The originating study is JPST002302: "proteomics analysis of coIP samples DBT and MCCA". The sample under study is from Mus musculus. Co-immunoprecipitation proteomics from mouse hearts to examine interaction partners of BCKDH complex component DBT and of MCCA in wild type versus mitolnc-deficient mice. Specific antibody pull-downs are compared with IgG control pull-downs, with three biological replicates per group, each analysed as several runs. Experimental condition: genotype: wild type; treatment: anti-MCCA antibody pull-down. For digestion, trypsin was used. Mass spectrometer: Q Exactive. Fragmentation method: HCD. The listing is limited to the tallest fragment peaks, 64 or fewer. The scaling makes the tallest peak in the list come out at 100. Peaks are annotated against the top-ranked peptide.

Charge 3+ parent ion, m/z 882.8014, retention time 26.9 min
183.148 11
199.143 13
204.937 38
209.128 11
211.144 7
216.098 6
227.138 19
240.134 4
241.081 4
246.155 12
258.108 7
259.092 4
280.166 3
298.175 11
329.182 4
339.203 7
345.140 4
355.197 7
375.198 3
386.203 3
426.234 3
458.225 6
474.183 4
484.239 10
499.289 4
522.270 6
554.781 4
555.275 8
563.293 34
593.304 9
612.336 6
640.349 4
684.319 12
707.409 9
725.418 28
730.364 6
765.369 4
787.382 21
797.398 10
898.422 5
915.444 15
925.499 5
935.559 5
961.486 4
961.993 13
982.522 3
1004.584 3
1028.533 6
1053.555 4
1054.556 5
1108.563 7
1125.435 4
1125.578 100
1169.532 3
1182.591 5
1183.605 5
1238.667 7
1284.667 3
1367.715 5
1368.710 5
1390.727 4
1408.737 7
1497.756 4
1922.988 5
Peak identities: y2 246.155, y3 375.198, y4 522.270, y5 593.304, y6 730.364, y7 787.382, y8 915.444, y8^2+ 458.225, y9 1028.533, y10 1125.578, y10^2+ 563.293, y11 1238.667, y12 1367.715, y17^2+ 961.486, b2 227.138, b3 298.175, b4 355.197, b5 484.239, b6 612.336, b7 725.418, b9 935.559, b12^2+ 640.349, b13 1408.737, y8-17 898.422, y10-17 1108.563, y10-17^2+ 554.781, b2-18 209.128, b3-18 280.166, b7-18 707.409, b10-18 1004.584, b13-18 1390.727, b20-17^2+ 1054.556, a2 199.143, int. IP-28 183.148, int. IP 211.144, int. SQ 216.098, int. EE-18 241.081, int. QE 258.108, int. EE 259.092, int. LSQ 329.182, int. PLQ 339.203, int. SQE 345.140, int. AGEK 386.203, int. PLSQ 426.234, int. SQEE 474.183, int. PLSQE 555.275, int. PLSQEE 684.319, y12 M+1 1368.710
Matches: {"(+42.01)-IAAGEKIPLSQEEIPLQGHAFEAR": "high"}
Mods: acetylation on the N-terminus; Formula: C118H188N32O37; Theoretical neutral mass: 2645.3813 Da; Mass error: +0.4 ppm; Intensity explained: 81%; Bonds covered: 18 of 23; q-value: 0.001; Organism: Mus musculus; Precursor neutral mass: 2645.382 Da; Order not fixed by the main ion series: I1-A2, P8-L9, S10-E12, A23-R24